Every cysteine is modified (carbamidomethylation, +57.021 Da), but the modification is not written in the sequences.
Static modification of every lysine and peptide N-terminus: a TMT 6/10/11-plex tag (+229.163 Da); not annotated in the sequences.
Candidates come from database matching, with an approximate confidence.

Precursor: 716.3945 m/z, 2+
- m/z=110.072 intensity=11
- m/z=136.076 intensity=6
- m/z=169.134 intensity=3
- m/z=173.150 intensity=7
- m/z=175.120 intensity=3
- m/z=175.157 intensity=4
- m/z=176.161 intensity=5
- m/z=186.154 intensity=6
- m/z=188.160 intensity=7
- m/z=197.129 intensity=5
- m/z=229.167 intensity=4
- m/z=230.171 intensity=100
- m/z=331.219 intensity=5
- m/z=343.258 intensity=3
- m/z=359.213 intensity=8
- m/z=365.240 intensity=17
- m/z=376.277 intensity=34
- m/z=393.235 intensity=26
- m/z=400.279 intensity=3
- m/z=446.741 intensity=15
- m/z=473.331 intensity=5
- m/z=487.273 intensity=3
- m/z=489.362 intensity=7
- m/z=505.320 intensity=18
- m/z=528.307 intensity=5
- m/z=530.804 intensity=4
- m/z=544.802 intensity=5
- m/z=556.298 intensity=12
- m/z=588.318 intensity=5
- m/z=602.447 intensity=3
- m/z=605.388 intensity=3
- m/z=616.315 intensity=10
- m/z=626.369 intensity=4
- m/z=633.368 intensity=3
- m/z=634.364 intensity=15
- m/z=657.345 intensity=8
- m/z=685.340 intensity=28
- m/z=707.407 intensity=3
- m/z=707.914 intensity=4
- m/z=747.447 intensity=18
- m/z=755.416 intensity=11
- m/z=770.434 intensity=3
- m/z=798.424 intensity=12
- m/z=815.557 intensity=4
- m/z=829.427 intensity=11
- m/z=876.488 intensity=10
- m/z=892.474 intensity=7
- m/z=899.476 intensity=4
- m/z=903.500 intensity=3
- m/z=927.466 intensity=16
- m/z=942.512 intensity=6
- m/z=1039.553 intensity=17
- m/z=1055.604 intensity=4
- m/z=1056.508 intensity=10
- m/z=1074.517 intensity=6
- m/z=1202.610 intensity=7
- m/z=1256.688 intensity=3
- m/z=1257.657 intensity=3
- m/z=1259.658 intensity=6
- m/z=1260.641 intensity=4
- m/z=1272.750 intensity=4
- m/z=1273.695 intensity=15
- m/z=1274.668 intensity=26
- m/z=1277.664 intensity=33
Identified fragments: 136.08 = imm Y, 230.17 = intact tag, 365.24 = a1, 376.28 = y1, 393.24 = b1, 505.32 = y2, 528.31 = a2, 556.30 = b2, 634.36 = y3, 657.35 = a3, 685.34 = b3, 747.45 = y4, 770.43 = a4, 798.42 = b4, 876.49 = y5, 899.48 = a5, 927.47 = b5, 1039.55 = y6, 1056.51 = b6
Best match: YYELEEK
ID confidence: confident
Other candidates: none
Monoisotopic mass: 1430.7699 Da | Error: +3.2 ppm | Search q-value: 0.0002 | Protein's organism: Homo sapiens | Observed mass: 1430.774 Da | Stretches of unproven order: none

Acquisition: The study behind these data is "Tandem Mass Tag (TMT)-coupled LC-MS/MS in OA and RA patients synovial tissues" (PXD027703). Organism of origin: Homo sapiens. Recorded for this sample: run type: fraction series; material: synovial tissue; mixed groups: rheumatoid arthritis pools and osteoarthritis pools; extract: high pH reversed-phase peptide fraction. For digestion, trypsin was used. The spectra come from Q Exactive, and fragmentation was by HCD.